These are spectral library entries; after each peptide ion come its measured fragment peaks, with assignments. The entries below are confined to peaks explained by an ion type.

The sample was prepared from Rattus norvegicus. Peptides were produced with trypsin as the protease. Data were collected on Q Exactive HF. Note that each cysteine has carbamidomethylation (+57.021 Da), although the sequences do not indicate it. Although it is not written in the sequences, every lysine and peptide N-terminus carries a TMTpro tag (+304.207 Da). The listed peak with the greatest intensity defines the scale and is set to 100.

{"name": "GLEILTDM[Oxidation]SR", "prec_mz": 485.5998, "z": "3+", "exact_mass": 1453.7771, "mzs": [175.119,305.214,345.188,362.236,409.186,447.325,460.215,475.320,524.214,561.263,576.368,604.362,625.261,674.347,689.452,717.447,738.345], "intensities": [5.1,5.5,13.8,15.1,6.5,7.4,9.9,27.9,11.7,41.4,12.4,100.0,34.7,26.2,7.0,33.4,15.6], "label": ["y1","tag ion","y3-CH4SO","b1","y3","a2","y4-CH4SO","b2","y4","y5-CH4SO","a3","b3","y5","y6-CH4SO","a4","b4","y6"]}
Confidence: 99%